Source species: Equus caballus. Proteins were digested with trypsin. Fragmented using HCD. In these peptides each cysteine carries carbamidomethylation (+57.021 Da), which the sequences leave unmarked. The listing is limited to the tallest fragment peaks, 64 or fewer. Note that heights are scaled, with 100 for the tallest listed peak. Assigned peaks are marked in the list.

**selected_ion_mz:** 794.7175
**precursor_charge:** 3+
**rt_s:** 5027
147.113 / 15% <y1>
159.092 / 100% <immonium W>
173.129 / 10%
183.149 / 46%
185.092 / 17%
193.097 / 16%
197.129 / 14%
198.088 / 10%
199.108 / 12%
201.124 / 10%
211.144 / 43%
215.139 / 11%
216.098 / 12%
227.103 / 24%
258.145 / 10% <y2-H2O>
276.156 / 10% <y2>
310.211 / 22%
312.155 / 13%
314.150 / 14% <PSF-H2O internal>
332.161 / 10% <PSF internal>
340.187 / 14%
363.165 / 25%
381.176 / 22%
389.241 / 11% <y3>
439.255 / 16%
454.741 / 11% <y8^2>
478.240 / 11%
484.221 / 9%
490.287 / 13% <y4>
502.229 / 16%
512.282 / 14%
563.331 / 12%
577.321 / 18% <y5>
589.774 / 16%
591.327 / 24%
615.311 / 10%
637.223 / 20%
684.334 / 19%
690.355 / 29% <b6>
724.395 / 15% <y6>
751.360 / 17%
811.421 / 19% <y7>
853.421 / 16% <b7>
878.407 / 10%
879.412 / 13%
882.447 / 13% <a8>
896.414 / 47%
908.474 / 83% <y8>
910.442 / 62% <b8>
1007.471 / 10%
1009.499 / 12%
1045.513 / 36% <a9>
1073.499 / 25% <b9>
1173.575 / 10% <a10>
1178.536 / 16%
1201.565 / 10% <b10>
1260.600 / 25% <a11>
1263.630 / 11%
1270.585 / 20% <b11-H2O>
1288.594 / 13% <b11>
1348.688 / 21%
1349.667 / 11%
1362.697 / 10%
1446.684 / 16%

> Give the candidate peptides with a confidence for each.
ARFVSEYGYQSWPSFSTLEK (almost certain, 99%)

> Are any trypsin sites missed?
n = 1; after R2.

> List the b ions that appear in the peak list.
b6, b7, b8, b9, b10 and b11.

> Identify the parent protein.
Beta-mannosidase (MANBA, A0A9L0TSA5), residues 553 to 572.

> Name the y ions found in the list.
y1, y2, y3, y4, y5, y6, y7 and y8.